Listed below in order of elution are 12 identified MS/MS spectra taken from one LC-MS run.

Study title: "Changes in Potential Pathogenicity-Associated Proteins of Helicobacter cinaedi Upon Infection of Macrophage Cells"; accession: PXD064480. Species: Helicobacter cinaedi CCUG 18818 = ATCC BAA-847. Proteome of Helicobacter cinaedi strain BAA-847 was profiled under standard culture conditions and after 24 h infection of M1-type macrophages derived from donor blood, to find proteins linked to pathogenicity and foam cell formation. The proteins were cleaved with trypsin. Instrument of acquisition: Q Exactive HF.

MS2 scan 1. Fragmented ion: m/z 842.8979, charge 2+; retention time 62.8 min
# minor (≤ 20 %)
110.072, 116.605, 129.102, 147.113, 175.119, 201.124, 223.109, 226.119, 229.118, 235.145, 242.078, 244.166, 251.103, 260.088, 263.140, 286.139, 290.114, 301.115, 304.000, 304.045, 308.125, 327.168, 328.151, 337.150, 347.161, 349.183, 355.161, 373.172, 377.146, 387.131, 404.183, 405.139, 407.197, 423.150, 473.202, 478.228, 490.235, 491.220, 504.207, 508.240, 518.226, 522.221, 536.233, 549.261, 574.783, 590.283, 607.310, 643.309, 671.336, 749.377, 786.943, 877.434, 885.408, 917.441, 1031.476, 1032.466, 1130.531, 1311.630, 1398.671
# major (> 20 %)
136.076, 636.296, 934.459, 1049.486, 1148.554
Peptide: LDGSYVN(+0.98)GQISAESSR with an M+1 precursor
Certainty: 0.90
Other contenders: none in contention
Annotation: 136.076 (immonium Y), 175.119 (y1), 201.124 (a2), 223.109 (internal-SY-CO), 229.118 (b2), 235.145 (internal-YV-CO), 242.078 (internal-DGS-H2O), 251.103 (internal-SY), 260.088 (internal-DGS), 263.140 (internal-YV), 286.139 (b3), 290.114 (internal-GSY-H2O), 301.115 (internal-N(+0.98)GQ), 308.125 (internal-GSY), 349.183 (y3), 355.161 (b4-H2O), 373.172 (b4), 423.150 (internal-DGSY), 478.228 (y4), 508.240 (a5), 518.226 (b5-H2O), 536.233 (b5), 549.261 (y5), 574.783 (y11++), 636.296 (y6), 749.377 (y7), 877.434 (y8), 917.441 (y9-NH3), 934.459 (y9), 1031.476 (b10-NH3), 1032.466 (y10-NH3), 1049.486 (y10), 1130.531 (y11-H2O), 1148.554 (y11), 1311.630 (y12)

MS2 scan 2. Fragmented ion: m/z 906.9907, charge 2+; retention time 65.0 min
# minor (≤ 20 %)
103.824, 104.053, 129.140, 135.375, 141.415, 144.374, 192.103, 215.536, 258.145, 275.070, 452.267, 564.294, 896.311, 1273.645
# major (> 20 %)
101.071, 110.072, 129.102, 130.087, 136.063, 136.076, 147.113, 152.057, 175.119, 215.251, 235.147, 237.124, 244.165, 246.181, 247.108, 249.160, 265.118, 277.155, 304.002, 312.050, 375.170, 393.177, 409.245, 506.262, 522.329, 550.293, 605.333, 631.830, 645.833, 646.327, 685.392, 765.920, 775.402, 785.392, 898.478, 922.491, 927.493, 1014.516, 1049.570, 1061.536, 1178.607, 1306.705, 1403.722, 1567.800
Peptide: YTQIKEHNLYLYVK with an M+1 precursor
Certainty: 0.99
Other contenders: none in contention
Annotation: 101.071 (immonium Q), 110.072 (immonium H), 129.102 (y1-H2O), 130.087 (y1-NH3), 136.076 (immonium Y), 147.113 (y1), 237.124 (a2), 246.181 (y2), 247.108 (b2-H2O), 249.160 (internal-LY-CO), 258.145 (internal-KE), 265.118 (b2), 277.155 (internal-LY), 375.170 (b3-H2O), 393.177 (b3), 409.245 (y3), 506.262 (b4), 522.329 (y4), 564.294 (b9++), 645.833 (b10++), 685.392 (y5), 765.920 (y12-NH3++), 1049.570 (y8), 1306.705 (y10), 1403.722 (b11)

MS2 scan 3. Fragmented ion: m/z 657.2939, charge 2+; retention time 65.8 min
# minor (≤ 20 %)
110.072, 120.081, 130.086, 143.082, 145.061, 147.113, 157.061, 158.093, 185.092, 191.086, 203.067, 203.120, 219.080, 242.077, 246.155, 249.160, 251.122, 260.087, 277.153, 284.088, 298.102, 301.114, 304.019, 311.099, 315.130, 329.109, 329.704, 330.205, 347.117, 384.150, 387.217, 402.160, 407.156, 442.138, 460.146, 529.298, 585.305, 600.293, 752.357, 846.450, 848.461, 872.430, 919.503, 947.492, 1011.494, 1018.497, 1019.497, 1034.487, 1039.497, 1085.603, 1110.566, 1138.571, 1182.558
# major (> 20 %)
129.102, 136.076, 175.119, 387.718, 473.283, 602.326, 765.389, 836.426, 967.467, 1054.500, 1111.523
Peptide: SN(+0.98)GSMAYENLAR
Certainty: 0.98
Other contenders: none in contention
Annotation: 136.076 (immonium Y), 145.061 (internal-GS), 158.093 (y1-NH3), 175.119 (y1), 191.086 (internal-SM-CO), 203.067 (b2), 219.080 (internal-SM), 242.077 (b3-H2O), 246.155 (y2), 260.087 (b3), 329.109 (b4-H2O), 347.117 (b4), 407.156 (internal-YEN), 460.146 (b5-H2O), 473.283 (y4), 585.305 (y5-NH3), 602.326 (y5), 765.389 (y6), 836.426 (y7), 967.467 (y8), 1054.500 (y9), 1111.523 (y10)

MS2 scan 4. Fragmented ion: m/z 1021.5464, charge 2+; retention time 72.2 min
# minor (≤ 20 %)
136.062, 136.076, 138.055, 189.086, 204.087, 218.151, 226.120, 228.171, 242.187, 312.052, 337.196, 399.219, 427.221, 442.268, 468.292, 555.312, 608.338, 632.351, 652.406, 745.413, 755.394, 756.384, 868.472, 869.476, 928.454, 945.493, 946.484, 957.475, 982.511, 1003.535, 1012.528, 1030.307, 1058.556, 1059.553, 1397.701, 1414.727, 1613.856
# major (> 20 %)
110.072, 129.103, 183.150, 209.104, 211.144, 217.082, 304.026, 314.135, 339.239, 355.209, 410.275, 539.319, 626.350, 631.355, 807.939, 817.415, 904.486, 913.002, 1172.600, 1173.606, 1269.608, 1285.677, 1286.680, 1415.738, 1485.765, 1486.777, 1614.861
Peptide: SEPLKAEINIQGEYIHAK with an M+2 precursor
Certainty: 0.99
Other contenders: none in contention
Annotation: 110.072 (immonium H), 129.103 (y1-H2O), 136.076 (immonium Y), 189.086 (a2), 217.082 (b2), 218.151 (y2), 314.135 (b3), 337.196 (y3-H2O), 339.239 (internal-PLK), 355.209 (y3), 410.275 (internal-PLKA), 427.221 (b4), 442.268 (internal-LKAE), 468.292 (y4), 539.319 (internal-PLKAE), 555.312 (b5), 608.338 (b6-H2O), 626.350 (b6), 631.355 (y5), 652.406 (internal-PLKAEI), 755.394 (b7), 817.415 (y7), 868.472 (b8), 869.476 (b8 iso1), 928.454 (y8-NH3), 945.493 (y8), 982.511 (b9), 1058.556 (y9), 1059.553 (y9 iso1), 1172.600 (y10), 1173.606 (y10 iso1), 1285.677 (y11), 1286.680 (y11 iso1), 1397.701 (y12-NH3), 1414.727 (y12), 1415.738 (y12 iso1), 1485.765 (y13), 1486.777 (y13 iso1), 1613.856 (y14), 1614.861 (y14 iso1)

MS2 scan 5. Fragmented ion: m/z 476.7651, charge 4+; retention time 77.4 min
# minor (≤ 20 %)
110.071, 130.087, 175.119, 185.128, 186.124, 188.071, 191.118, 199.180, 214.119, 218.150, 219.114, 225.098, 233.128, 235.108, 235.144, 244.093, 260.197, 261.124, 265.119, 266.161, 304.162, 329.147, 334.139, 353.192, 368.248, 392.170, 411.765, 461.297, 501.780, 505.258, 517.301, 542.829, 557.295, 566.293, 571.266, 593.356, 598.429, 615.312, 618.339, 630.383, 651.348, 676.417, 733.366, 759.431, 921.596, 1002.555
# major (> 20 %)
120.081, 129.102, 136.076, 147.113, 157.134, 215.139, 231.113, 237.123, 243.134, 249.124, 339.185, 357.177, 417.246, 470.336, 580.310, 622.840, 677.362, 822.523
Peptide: LENVDFTYVSHKPILK with an M+1 precursor
Certainty: 0.99
Other contenders: none in contention
Annotation: 110.071 (immonium H), 120.081 (immonium F), 129.102 (y1-H2O), 130.087 (y1-NH3), 136.076 (immonium Y), 147.113 (y1), 215.139 (a2), 243.134 (b2), 260.197 (y2), 329.147 (internal-NVD), 353.192 (internal-SHK), 357.177 (b3), 368.248 (y6++), 411.765 (y7++), 461.297 (y8++), 470.336 (y4), 542.829 (y9++), 571.266 (b5), 593.356 (y10++), 598.429 (y5), 822.523 (y7), 921.596 (y8)

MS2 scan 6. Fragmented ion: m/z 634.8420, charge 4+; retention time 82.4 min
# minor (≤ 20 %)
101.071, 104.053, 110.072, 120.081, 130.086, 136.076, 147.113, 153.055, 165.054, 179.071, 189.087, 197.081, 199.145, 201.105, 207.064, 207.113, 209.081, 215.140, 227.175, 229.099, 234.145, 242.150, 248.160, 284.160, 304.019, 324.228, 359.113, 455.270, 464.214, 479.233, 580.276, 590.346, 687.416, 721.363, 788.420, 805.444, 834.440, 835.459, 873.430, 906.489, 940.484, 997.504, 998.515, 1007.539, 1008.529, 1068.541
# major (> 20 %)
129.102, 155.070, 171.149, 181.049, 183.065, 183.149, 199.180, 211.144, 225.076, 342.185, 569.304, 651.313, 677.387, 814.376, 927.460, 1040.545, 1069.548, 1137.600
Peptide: ILSTLQPTHKDFFTTQSTQLTK with an M+1 precursor
Certainty: 0.90
Other contenders: none in contention
Annotation: 101.071 (immonium Q), 110.072 (immonium H), 120.081 (immonium F), 129.102 (y1-H2O), 130.086 (y1-NH3), 147.113 (y1), 199.180 (a2), 227.175 (b2), 248.160 (y2), 590.346 (y5), 677.387 (y6), 788.420 (y7-NH3), 805.444 (y7), 906.489 (y8), 940.484 (y16++), 1007.539 (y9)

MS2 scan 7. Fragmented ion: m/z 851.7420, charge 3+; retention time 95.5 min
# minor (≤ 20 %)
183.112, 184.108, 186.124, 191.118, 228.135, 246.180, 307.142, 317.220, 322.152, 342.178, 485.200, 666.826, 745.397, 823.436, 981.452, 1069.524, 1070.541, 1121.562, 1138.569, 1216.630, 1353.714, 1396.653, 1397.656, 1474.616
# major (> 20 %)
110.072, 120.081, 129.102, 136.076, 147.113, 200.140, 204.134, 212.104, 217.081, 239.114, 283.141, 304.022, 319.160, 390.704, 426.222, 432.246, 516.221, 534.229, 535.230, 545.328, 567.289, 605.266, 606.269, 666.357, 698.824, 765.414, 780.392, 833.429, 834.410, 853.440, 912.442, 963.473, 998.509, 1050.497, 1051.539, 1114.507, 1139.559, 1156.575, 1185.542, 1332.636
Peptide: THTLNVNAFASPNASDM(+15.99)GYILDGK with an M+1 precursor
Certainty: 0.99
Other contenders: none in contention
Annotation: 110.072 (immonium H), 120.081 (immonium F), 129.102 (y1-H2O), 136.076 (immonium Y), 147.113 (y1), 184.108 (internal-PN-CO), 186.124 (y2-H2O), 200.140 (internal-LN-CO), 204.134 (y2), 212.104 (internal-PN), 228.135 (internal-LN), 239.114 (b2), 283.141 (internal-PNA), 319.160 (y3), 322.152 (b3-H2O), 390.704 (b7++), 426.222 (b8++), 432.246 (y4), 485.200 (internal-PNASD), 545.328 (y5), 567.289 (b5), 666.357 (b6), 666.826 (y13-CH4SO++), 698.824 (y13++), 765.414 (y7), 780.392 (b7), 833.429 (b8-H2O), 834.410 (b8-NH3), 912.442 (y8), 963.473 (y9-CH4SO), 998.509 (b9), 1050.497 (y20++), 1051.539 (b10-H2O), 1114.507 (y10), 1138.569 (b11-H2O), 1139.559 (b11-NH3), 1156.575 (b11), 1185.542 (y11), 1332.636 (y13-CH4SO), 1396.653 (y13), 1397.656 (y13 iso1)

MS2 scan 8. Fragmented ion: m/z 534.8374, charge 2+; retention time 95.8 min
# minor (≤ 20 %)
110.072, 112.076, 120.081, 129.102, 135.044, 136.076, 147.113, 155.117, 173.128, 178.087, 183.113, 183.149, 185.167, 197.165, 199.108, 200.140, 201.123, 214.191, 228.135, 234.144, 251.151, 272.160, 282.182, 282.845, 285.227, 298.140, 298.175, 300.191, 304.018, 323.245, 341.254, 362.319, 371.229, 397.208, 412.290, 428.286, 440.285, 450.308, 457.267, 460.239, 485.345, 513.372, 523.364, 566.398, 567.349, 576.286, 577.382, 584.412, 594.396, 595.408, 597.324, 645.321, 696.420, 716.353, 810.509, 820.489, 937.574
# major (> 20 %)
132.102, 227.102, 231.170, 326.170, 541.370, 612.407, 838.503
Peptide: KIVSLAPEVL
Certainty: 0.99
Other contenders: none in contention
Annotation: 132.102 (y1), 173.128 (internal-SL-CO), 183.113 (internal-SL-H2O), 199.108 (internal-PE-CO), 201.123 (internal-SL), 214.191 (a2), 227.102 (internal-PE), 231.170 (y2), 272.160 (internal-SLA), 282.182 (internal-LAP), 298.140 (internal-APE), 300.191 (internal-IVS), 323.245 (b3-H2O), 326.170 (internal-PEV), 341.254 (b3), 371.229 (internal-VSLA), 397.208 (internal-APEV), 428.286 (b4), 457.267 (y4), 513.372 (a5), 523.364 (b5-H2O), 541.370 (b5), 584.412 (a6), 594.396 (b6-H2O), 612.407 (b6), 810.509 (a8), 820.489 (b8-H2O), 838.503 (b8), 937.574 (b9)

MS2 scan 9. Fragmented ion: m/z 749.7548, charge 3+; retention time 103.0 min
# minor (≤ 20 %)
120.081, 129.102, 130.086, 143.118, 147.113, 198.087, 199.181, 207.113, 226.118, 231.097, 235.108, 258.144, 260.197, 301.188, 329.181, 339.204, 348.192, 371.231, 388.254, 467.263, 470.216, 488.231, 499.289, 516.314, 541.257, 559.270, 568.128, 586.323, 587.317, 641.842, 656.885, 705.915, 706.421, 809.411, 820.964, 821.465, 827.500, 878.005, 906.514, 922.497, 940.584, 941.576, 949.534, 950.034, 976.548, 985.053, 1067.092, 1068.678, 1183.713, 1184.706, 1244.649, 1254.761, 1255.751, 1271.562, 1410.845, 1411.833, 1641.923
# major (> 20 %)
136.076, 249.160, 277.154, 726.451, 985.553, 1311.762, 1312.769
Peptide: LYASGITEVGADKLTPLQQLK with an M+2 precursor
Certainty: 0.99
Other contenders: none in contention
Annotation: 129.102 (y1-H2O), 130.086 (y1-NH3), 136.076 (immonium Y), 147.113 (y1), 207.113 (internal-YA-CO), 231.097 (internal-TE), 235.108 (internal-YA), 249.160 (a2), 258.144 (internal-SGI), 260.197 (y2), 277.154 (b2), 329.181 (internal-ASGI), 339.204 (internal-PLQ), 348.192 (b3), 371.231 (y3-NH3), 388.254 (y3), 467.263 (internal-PLQQ), 499.289 (y4-NH3), 516.314 (y4), 587.317 (b6-H2O), 705.915 (y13++), 706.421 (y13++ iso1), 726.451 (y6), 820.964 (y15++), 821.465 (y15++ iso1), 827.500 (y7), 940.584 (y8), 949.534 (y18++), 950.034 (y18++ iso1), 976.548 (y19-NH3++), 985.053 (y19++), 985.553 (y19++ iso1), 1068.678 (y9), 1183.713 (y10), 1311.762 (y12), 1312.769 (y12 iso1)

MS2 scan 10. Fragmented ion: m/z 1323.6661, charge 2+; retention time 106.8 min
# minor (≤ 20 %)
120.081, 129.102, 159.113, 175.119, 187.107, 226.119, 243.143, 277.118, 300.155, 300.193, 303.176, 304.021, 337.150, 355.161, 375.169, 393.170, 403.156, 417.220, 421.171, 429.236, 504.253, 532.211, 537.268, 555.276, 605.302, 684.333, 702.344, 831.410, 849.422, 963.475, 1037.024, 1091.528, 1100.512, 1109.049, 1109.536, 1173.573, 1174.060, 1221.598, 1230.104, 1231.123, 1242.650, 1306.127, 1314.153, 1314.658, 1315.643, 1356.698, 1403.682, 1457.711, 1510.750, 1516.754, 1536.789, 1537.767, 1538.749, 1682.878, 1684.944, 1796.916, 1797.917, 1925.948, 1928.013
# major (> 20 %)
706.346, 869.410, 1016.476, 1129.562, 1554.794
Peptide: SVLEGSFENKPTNILFYTTSNQR with an M+1 precursor
Certainty: 0.99
Other contenders: none in contention
Annotation: 120.081 (immonium F), 159.113 (a2), 175.119 (y1), 187.107 (b2), 243.143 (internal-NK), 277.118 (internal-FE), 300.155 (internal-LEG), 300.193 (b3), 303.176 (y2), 417.220 (y3), 421.171 (internal-EGSF), 429.236 (b4), 504.253 (y4), 555.276 (b6-H2O), 605.302 (y5), 702.344 (b13++), 706.346 (y6), 869.410 (y7), 963.475 (y16++), 1016.476 (y8), 1037.024 (y17++), 1091.528 (b10), 1109.049 (y19++), 1129.562 (y9), 1173.573 (y20++), 1221.598 (y21-NH3++), 1230.104 (y21++), 1242.650 (y10), 1314.153 (precursor-H2O++), 1314.658 (precursor-NH3++), 1356.698 (y11), 1403.682 (b13), 1457.711 (y12), 1516.754 (b14), 1536.789 (y13-H2O), 1537.767 (y13-NH3), 1554.794 (y13), 1682.878 (y14), 1796.916 (y15), 1797.917 (y15 iso1), 1925.948 (y16)

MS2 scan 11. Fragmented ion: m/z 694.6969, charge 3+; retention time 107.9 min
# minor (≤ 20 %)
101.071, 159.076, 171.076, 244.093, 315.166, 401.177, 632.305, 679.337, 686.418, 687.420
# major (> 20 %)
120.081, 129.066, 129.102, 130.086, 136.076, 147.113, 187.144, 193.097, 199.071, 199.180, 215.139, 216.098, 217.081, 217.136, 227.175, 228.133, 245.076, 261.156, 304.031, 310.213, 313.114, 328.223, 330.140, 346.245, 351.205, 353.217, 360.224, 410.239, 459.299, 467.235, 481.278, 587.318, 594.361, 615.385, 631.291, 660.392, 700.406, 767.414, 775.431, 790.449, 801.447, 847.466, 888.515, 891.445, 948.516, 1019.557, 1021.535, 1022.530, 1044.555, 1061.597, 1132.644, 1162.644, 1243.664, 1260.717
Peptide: TNNAFSSVQLMIDQSVAKK with an M+1 precursor
Certainty: 0.99
Other contenders: none in contention
Annotation: 101.071 (immonium Q), 120.081 (immonium F), 129.102 (y1-H2O), 130.086 (y1-NH3), 147.113 (y1), 199.071 (b2-NH3), 216.098 (b2), 313.114 (b3-NH3), 315.166 (internal-SVQ), 330.140 (b3), 346.245 (y3), 401.177 (b4), 767.414 (y14++), 775.431 (y7), 888.515 (y8), 1019.557 (y9), 1132.644 (y10), 1243.664 (y11-NH3)

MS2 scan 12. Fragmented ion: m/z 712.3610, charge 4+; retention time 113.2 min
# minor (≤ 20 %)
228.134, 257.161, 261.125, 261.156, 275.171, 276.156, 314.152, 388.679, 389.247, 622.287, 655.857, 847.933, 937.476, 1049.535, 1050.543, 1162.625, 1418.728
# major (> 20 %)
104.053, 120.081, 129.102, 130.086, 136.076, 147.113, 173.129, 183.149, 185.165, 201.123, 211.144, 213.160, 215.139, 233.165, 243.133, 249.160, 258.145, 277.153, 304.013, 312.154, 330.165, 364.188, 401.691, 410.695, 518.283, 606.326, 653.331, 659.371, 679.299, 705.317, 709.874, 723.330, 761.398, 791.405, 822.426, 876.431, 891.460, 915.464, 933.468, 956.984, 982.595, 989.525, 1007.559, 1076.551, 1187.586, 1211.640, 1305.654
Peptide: SGSKDFTPLMSIYLTQSLDKDELEK with an M+1 precursor
Certainty: 0.99
Other contenders: none in contention
Annotation: 104.053 (immonium M), 120.081 (immonium F), 129.102 (y1-H2O), 130.086 (y1-NH3), 136.076 (immonium Y), 147.113 (y1), 173.129 (internal-SI-CO), 183.149 (internal-PL-CO), 201.123 (internal-SI), 211.144 (internal-PL), 215.139 (internal-LT), 243.133 (internal-EL), 249.160 (internal-IY-CO), 258.145 (y2-H2O), 276.156 (y2), 277.153 (internal-IY), 364.188 (internal-SIY), 401.691 (b8-H2O++), 410.695 (b8++), 518.283 (y4), 622.287 (b6), 653.331 (y11++), 705.317 (b7-H2O), 709.874 (y12++), 723.330 (b7), 761.398 (y6), 791.405 (y13++), 876.431 (y7), 891.460 (y15++), 915.464 (b9-H2O), 933.468 (b9), 956.984 (y16++), 989.525 (y8), 1076.551 (y9), 1187.586 (y10-NH3), 1305.654 (y11), 1418.728 (y12)